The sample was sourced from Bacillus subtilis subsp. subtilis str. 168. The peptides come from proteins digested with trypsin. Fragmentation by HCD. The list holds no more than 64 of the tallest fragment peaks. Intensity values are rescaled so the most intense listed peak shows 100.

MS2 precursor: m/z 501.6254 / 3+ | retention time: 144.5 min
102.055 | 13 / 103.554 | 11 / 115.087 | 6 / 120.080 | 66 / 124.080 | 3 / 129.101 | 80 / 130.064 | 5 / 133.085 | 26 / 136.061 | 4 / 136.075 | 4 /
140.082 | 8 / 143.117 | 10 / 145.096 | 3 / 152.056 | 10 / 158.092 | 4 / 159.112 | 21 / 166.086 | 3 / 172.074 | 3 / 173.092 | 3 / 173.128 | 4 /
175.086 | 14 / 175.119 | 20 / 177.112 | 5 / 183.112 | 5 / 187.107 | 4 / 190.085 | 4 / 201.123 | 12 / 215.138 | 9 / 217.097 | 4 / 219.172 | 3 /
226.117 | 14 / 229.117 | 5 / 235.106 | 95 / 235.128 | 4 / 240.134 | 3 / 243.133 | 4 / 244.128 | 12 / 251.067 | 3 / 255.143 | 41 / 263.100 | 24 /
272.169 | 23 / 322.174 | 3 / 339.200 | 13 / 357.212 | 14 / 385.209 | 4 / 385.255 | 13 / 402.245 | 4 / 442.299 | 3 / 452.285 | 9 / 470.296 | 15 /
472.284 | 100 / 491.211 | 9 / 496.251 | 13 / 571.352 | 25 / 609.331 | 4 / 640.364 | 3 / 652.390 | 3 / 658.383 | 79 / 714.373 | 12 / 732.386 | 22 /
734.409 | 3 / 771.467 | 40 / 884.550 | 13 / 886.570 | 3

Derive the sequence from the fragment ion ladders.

Converting the precursor at m/z 501.6254 (3+) to neutral mass gives 1501.854 Da.

y series, read from the C-terminus, starting from water plus a proton (19.018):
y1 175.119: +156.101 = R
y2 272.169: +97.050 = P
y3 385.255: +113.086 = L/I
y4 472.284: +87.029 = S
y5 571.352: +99.068 = V
y6 658.383: +87.031 = S
y7 771.467: +113.084 = L/I
y8 884.550: +113.083 = L/I
The last y ion falls 618.31 short of MH+, which corresponds to a gap, left open

Starting from a proton (1.007), the b series reads from the N-terminus:
b2 263.100: +262.093 = tentatively D + F, or M + M, order unknown
b4 491.211: +228.111 = tentatively D + L/I, or E + V, or M + P, order unknown
b6 732.386: +241.175 = tentatively K + L/I, order unknown

Given the precursor mass, the b ion at 491.211 and the y ion at 884.550 break bonds that are 128.11 apart: K

What the steps support is <gap 262.093><gap 228.111>KLLSVSLPR; they leave the rest open. Any L could be I.

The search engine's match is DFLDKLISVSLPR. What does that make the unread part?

DF weighs 262.095, for the gap of 262.093.
LD weighs 228.111, for the gap of 228.111.
Calculated mass 1501.850 Da; observed 1501.854 Da.

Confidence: confident
Assignments: 175.119 y1, 272.169 y2, 385.255 y3, 472.284 y4, 571.352 y5, 658.383 y6, 771.467 y7, 884.550 y8, 263.100 b2, 491.211 b4, 732.386 b6, 158.092 y1-NH3, 255.143 y2-NH3, 714.373 b6-H2O, 235.106 a2, 159.112 int. SV-CO, 173.128 int. IS-CO, 183.112 int. IS-H2O, 187.107 int. SV, 201.123 int. IS, 229.117 int. LD, 244.128 int. DK, 357.212 int. LDK, 442.299 int. KLIS, 470.296 int. LDKL, 120.080 imm(F)